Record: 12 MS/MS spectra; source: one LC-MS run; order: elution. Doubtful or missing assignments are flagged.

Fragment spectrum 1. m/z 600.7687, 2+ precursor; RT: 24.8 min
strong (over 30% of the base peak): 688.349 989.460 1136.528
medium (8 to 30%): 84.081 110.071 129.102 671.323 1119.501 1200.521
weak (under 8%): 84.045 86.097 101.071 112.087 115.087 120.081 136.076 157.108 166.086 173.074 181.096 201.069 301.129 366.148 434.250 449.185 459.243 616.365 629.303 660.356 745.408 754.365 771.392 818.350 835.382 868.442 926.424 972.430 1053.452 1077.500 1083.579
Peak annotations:
166.086,y1
366.148,y3
688.349,b5
835.382,b6
449.185,y4-CH4SO
459.243,b3-NH3
671.323,b5-NH3
771.392,b6-CH4SO
818.350,b6-NH3
868.442,b7-CH4SO
660.356,a5
1200.521,precursor
112.087,R-NH3 immonium
120.081,F immonium
136.076,Y immonium
Shortlist:
1) RYRPDM[Oxidation]PCF (90%)
Cleavages seen: 3 of 8

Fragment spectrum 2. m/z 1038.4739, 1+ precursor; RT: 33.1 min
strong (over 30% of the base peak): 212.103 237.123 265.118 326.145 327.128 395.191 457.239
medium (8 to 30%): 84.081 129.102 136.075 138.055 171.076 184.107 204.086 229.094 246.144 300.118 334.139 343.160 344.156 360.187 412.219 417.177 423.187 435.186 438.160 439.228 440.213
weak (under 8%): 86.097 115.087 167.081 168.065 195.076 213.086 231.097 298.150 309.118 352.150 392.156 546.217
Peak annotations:
246.144,y2
360.187,y3
457.239,y4
265.118,b2
352.150,b3
439.228,y4-H2O
440.213,y4-NH3
435.186,b4-H2O
237.123,a2
326.145,internal-PNN
86.097,L/I immonium
136.075,Y immonium
Shortlist:
1) TYSTEPNNL (99%)
Cleavages seen: 5 of 8

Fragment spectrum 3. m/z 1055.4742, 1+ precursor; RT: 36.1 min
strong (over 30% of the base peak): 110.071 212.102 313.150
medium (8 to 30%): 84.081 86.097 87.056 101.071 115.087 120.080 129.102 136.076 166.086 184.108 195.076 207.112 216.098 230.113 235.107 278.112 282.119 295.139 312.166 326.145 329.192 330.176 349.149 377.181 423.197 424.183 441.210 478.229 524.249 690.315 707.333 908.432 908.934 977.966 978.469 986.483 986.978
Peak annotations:
166.086,y1
707.333,y6
235.107,b2
349.149,b3
377.181,y3-H2O
478.229,y4-H2O
690.315,y6-NH3
207.112,a2
87.056,N immonium
101.071,Q immonium
120.080,F immonium
136.076,Y immonium
Shortlist:
1) AYNPNTQTF (90%)
Cleavages seen: 3 of 8

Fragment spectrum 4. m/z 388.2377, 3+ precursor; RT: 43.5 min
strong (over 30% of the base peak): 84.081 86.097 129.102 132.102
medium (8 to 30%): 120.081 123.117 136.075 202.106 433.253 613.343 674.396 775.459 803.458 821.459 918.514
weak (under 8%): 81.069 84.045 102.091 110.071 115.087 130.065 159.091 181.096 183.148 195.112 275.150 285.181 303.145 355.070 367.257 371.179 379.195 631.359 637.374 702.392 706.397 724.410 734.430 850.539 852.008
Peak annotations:
132.102,y1
637.374,b5
734.430,b6
821.459,b7
918.514,b8
803.458,b7-H2O
379.195,internal-PPPS
84.081,K-NH3 immonium
86.097,L/I immonium
159.091,W immonium
Shortlist:
1) KWKPPPSPLL (99%)
Cleavages seen: 5 of 9

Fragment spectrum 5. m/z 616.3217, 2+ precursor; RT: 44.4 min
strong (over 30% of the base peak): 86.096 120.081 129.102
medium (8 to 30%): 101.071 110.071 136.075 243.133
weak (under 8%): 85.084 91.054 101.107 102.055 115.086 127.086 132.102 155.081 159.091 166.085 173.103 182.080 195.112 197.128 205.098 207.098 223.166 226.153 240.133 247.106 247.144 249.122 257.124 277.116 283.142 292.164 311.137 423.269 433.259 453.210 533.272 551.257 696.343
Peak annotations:
132.102,y1
292.164,b2
243.133,y2-H2O
551.257,b4-NH3
101.107,a1
533.272,internal-FEKQ
86.096,L/I immonium
101.071,Q immonium
102.055,E immonium
120.081,F immonium
136.075,Y immonium
Shortlist:
1) KYFEKQFEL (90%)
Cleavages seen: 2 of 8

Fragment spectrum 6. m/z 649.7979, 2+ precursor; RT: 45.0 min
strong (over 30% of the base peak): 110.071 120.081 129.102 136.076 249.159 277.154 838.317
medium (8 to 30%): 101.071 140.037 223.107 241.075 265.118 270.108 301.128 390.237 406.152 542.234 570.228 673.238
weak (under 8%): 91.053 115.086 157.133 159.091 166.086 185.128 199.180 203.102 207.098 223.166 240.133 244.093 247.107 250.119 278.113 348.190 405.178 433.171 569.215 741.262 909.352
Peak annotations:
166.086,y1
406.152,y3
569.215,y4
741.262,y6
838.317,y7
909.352,y8
277.154,b2
390.237,b3
249.159,a2
157.133,internal-LA-CO
185.128,internal-LA
241.075,internal-HC
270.108,internal-PGD
301.128,internal-YH
348.190,internal-YLA
433.171,internal-PGDY
570.228,internal-PGDYH
673.238,internal-PGDYHC
110.071,H immonium
120.081,F immonium
136.076,Y immonium
Shortlist:
1) IYLAPGDYHCF (99%)
Cleavages seen: 7 of 10

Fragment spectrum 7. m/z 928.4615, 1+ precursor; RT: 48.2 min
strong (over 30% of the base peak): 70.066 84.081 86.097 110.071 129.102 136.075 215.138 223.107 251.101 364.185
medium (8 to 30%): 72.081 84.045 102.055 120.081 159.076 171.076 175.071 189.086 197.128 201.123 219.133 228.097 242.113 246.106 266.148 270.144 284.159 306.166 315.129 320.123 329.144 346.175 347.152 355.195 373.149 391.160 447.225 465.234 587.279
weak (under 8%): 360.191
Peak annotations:
219.133,y2
306.166,y3
251.101,b2
364.185,b3
465.234,b4
201.123,y2-H2O
447.225,b4-H2O
223.107,a2
159.076,internal-SA
171.076,internal-TS-H2O
175.071,internal-SS
189.086,internal-TS
197.128,internal-LT-H2O
215.138,internal-LT
228.097,internal-SAS-H2O
246.106,internal-SAS
347.152,internal-TSAS
86.097,L/I immonium
136.075,Y immonium
Shortlist:
1) SYLTSASSL (98%)
Cleavages seen: 5 of 8

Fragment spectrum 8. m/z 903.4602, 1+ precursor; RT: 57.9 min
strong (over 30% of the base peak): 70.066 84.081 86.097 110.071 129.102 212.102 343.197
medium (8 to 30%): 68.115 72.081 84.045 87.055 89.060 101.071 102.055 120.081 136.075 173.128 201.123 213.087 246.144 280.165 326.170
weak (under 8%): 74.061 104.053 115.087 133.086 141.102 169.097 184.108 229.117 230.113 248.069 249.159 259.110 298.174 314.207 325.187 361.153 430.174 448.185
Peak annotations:
246.144,y2
343.197,y3
201.123,b2
314.207,b3
325.187,y3-H2O
173.128,a2
184.108,internal-PN-CO
212.102,internal-PN
248.069,internal-SGC
361.153,internal-ISGC
70.066,P immonium
86.097,L/I immonium
87.055,N immonium
Shortlist:
1) SLISGCPNI (98%)
Cleavages seen: 4 of 8

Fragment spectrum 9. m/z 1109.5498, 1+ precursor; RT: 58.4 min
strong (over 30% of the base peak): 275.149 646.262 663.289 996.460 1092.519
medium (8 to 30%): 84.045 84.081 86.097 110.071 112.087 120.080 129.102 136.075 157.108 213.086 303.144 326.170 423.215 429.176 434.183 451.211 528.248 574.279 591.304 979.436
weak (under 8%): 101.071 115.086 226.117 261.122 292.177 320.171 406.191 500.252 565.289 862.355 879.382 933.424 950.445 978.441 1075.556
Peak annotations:
320.171,b2
451.211,b3
663.289,b5
879.382,b7
978.441,b8
646.262,b5-NH3
862.355,b7-NH3
292.177,a2
423.215,a3
1092.519,precursor-NH3
213.086,internal-PD
326.170,internal-PDI
429.176,internal-PDIC
528.248,internal-PDICV
86.097,L/I immonium
112.087,R-NH3 immonium
136.075,Y immonium
Shortlist:
1) RYMPDICVI (99%)
Cleavages seen: 5 of 8

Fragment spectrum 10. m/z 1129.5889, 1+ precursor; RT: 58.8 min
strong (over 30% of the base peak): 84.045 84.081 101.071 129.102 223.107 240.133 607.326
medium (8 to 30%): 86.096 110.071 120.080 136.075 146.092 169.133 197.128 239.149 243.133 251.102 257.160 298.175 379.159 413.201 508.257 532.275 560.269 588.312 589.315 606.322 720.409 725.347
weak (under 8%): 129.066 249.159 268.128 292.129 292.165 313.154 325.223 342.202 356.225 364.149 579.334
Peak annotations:
313.154,y2
725.347,y6
249.159,a2
84.081,K-NH3 immonium
86.096,L/I immonium
120.080,F immonium
136.075,Y immonium
Shortlist:
1) IYKPVTDFF (75%)
2) PVTGSVGTQGRA (10%)

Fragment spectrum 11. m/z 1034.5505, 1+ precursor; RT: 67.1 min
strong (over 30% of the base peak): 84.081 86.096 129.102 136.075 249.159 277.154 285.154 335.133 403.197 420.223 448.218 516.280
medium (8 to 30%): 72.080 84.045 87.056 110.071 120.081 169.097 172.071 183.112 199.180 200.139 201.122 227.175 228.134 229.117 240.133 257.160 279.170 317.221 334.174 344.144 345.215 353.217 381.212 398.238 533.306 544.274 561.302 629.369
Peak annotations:
277.154,b2
334.174,b3
448.218,b4
561.302,b5
228.134,y2-H2O
544.274,b5-NH3
249.159,a2
420.223,a4
533.306,a5
285.154,internal-GNI
335.133,internal-YGN
398.238,internal-GNII
86.096,L/I immonium
87.056,N immonium
136.075,Y immonium
Shortlist:
1) LYGNIIDNL (90%)
2) LYGNLDLQV (10%)
Cleavages seen: 4 of 8

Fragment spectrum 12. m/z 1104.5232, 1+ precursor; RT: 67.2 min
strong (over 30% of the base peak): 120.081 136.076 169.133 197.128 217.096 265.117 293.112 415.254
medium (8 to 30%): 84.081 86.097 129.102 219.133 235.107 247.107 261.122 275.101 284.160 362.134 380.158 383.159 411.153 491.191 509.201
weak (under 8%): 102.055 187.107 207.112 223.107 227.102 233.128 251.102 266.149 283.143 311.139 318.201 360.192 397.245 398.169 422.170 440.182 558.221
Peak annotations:
219.133,y2
318.201,y3
415.254,y4
293.112,b2
440.182,b3
397.245,y4-H2O
509.201,b4-H2O
102.055,a1
265.117,a2
266.149,internal-PVS-H2O
284.160,internal-PVS
360.192,internal-YPV
380.158,internal-YFS-H2O
398.169,internal-YFS
86.097,L/I immonium
120.081,F immonium
136.076,Y immonium
Shortlist:
1) EYFSYPVSL (99%)
Cleavages seen: 5 of 8

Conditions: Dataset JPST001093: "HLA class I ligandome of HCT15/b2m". Sampled organism(s): Homo sapiens. No protease was added before measurement. Instrument | Q Exactive.